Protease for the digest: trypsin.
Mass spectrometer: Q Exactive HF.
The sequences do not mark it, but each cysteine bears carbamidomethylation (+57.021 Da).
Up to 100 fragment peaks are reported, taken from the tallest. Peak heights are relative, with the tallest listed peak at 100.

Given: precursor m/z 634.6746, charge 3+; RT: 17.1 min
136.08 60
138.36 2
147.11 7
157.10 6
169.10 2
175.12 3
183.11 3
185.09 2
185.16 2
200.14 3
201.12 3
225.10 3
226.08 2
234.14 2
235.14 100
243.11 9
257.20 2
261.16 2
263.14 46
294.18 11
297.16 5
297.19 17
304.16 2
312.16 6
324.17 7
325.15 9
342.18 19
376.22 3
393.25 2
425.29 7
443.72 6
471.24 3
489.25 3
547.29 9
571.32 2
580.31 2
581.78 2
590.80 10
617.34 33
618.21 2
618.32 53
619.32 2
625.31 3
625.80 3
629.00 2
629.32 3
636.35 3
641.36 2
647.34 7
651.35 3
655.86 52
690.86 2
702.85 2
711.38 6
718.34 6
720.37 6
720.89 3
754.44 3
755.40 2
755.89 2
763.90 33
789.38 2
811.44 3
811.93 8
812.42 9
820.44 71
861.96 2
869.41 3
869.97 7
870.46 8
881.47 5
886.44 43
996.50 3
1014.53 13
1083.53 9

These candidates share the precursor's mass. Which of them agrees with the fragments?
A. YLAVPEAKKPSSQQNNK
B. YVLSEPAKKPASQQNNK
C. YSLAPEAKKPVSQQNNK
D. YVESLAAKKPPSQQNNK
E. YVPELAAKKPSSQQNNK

B; YVLSEPAKKPASQQNNK. Totals of matched b and y ions: 5 for A, 15 for B, 5 for C, 8 for D and 7 for E.

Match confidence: 99%
Identified fragments:
136.08 immonium Y
147.11 y1
169.10 int PA
183.11 int LS-H2O
200.14 int AK
201.12 int LS
235.14 a2
243.11 int QN
257.20 int KK
261.16 y2
263.14 b2
297.19 int PAK
376.22 b3
425.29 int PAKK
443.72 y8++
547.29 y15+++
580.31 y16+++
629.00 parent-NH3+++
636.35 b12++
647.34 y12-NH3++
655.86 y12++
711.38 y13-H2O++
718.34 y6
720.37 y13++
755.40 b14-H2O++
755.89 b14-NH3++
763.90 y14++
789.38 y7
811.44 y15-H2O++
811.93 y15-NH3++
812.42 b15-H2O++
820.44 y15++
869.41 y8-NH3
869.97 y16++
870.46 b8-H2O
886.44 y8
1014.53 y9